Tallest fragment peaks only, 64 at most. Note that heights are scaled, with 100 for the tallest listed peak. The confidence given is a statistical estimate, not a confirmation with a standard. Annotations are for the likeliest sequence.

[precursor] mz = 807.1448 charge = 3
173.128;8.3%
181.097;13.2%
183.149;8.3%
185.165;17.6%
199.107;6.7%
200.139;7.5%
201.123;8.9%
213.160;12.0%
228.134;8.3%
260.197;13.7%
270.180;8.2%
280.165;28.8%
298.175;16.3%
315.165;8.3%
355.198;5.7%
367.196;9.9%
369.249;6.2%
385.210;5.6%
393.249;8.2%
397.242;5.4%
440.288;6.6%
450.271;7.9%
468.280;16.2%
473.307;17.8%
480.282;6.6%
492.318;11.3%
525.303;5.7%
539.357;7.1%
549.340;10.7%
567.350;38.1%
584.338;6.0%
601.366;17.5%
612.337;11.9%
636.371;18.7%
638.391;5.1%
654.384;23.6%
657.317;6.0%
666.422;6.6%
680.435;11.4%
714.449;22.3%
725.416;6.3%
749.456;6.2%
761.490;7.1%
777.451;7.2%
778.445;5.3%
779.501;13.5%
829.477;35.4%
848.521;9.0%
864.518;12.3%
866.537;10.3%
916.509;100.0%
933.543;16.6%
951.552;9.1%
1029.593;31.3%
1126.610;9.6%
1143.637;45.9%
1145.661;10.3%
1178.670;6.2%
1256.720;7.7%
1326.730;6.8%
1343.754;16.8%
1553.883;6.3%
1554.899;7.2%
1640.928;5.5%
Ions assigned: int(TV-CO) at 173.128, int(PT-H2O) at 181.097, a2 at 185.165, int(PT) at 199.107, int(IN-CO) at 200.139, int(TV) at 201.123, b2 at 213.160, int(IN) at 228.134, y2 at 260.197, int(VGL) at 270.180, int(PTV-H2O) at 280.165, int(PTV) at 298.175, int(SIN) at 315.165, int(PTVG) at 355.198, int(VGLV) at 369.249, int(SPIS) at 385.210, b4-H2O at 393.249, int(LVSP) at 397.242, int(PTVGL) at 468.280, y4 at 473.307, b5-H2O at 492.318, int(PISIN) at 525.303, a6 at 539.357, b6-H2O at 549.340, b6 at 567.350, y5-NH3 at 584.338, y5 at 601.366, int(PISINL) at 638.391, b7 at 680.435, y6 at 714.449, b8-H2O at 761.490, y14²⁺ at 777.451, b8 at 779.501, y7 at 829.477, b9-H2O at 848.521, b9 at 866.537, y8 at 916.509, y9 at 1029.593, y10-NH3 at 1126.610, y10 at 1143.637, y11 at 1256.720, y12-NH3 at 1326.730, y12 at 1343.754, y14 at 1553.883, y14 iso1 at 1554.899, y15 at 1640.928
Proposed peptide: VLPTVGLVSPISINLSDIQNVLK (98%)
Modified residues: none
Precursor error: +1.2 ppm
Share of listed intensity explained: 79%
Cleavages seen: 15 of 22
Protein's organism: Homo sapiens
Residues the ladder does not order: V1-L2, P3-G6, P10-I11, N20-V21, L22-K23

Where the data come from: The specimen is from Homo sapiens. Peptides were fragmented with HCD.